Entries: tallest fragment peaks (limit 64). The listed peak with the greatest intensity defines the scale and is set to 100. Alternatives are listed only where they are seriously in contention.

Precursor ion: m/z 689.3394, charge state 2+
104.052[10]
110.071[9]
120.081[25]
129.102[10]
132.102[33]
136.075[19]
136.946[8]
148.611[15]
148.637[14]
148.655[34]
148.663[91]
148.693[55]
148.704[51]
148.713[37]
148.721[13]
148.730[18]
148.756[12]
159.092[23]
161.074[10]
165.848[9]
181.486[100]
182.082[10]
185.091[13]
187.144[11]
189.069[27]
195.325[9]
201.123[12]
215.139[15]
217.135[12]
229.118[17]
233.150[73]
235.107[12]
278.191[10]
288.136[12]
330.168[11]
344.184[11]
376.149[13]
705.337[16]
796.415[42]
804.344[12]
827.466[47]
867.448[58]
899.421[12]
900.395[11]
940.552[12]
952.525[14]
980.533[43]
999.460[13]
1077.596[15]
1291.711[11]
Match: GMVWNTDLVETL (fairly confident)
Modifications: none | Chemical formula: C61H96N14O20S | Monoisotopic mass: 1376.6646 Da | Error: -0.3 ppm | Backbone bonds with an ion: 4 of 11 | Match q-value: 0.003 | Organism: Homo sapiens | Precursor neutral mass: 1376.664 Da | Termini: one end was not made by the enzyme | Order not shown by the fragments: G1-M2, W4-E10
Peak annotations: 132.10 is y1; 233.15 is y2; 189.07 is b2; 288.14 is b3; 215.14 is y2-H2O; 344.18 is y3-H2O; 900.40 is b8-NH3; 999.46 is b9-NH3; 161.07 is a2; 330.17 is int. TDL; 104.05 is immonium M; 159.09 is immonium W

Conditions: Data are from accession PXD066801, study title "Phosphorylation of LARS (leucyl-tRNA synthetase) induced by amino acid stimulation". Sample from Homo sapiens. The proteins had been digested by trypsin. Spectrometer: Orbitrap Eclipse.